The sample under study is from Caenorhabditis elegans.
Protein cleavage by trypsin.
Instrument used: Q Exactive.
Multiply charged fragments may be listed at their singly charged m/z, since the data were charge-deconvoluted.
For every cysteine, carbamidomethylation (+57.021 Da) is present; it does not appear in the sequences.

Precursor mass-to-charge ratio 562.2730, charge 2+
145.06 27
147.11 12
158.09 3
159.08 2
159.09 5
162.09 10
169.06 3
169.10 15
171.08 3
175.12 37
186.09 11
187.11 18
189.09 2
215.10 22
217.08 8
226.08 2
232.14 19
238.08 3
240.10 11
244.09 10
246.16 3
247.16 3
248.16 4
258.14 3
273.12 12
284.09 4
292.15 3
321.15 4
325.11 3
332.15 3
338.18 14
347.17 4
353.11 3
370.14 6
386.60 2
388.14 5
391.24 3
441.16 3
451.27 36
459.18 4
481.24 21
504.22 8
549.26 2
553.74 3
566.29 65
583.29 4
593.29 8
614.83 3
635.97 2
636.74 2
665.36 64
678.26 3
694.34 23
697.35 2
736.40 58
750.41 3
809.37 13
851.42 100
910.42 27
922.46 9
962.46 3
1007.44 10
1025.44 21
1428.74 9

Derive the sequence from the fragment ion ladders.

With m/z 562.2730 and charge 2+, the precursor has a neutral mass of 1122.531 Da.

Reading from the C-terminal end, the y series starts at water plus a proton (19.018):
y1 175.12: +156.10 = R
y2 338.18: +163.06 = Y
y3 451.27: +113.09 = L/I
y4 566.29: +115.02 = D
y5 665.36: +99.07 = V
y6 736.40: +71.04 = A
y7 851.42: +115.02 = D
From: last y ion; to: whole peptide (MH+); difference: 272.12 = a gap (residues unknown)

b series, N-terminal residue first, counted from a proton (1.007):
b2 145.06: +144.05 = a gap that may be G + S (this step gives no order)
b3 273.12: +128.06 = Q
b4 388.14: +115.02 = D
b5 459.18: +71.04 = A

Combined: [144.05 Da]QDAVDLYR. These steps give only the mass of each gap. Each L may be isoleucine.

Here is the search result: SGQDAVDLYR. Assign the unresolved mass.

144.05: SG, 144.053 by calculation
The peptide's calculated mass is 1122.531 Da.

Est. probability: 99%
Fragment matches: 145.06 b2, 158.09 y1-NH3, 175.12 y1, 186.09 int(GQ), 187.11 int(VD-CO), 215.10 int(VD), 244.09 int(QD), 273.12 b3, 321.15 y2-NH3, 338.18 y2, 370.14 b4-H2O, 388.14 b4, 451.27 y3, 459.18 b5, 481.24 y8-H2O^2, 549.26 y4-NH3, 566.29 y4, 665.36 y5, 736.40 y6, 851.42 y7, 962.46 y8-NH3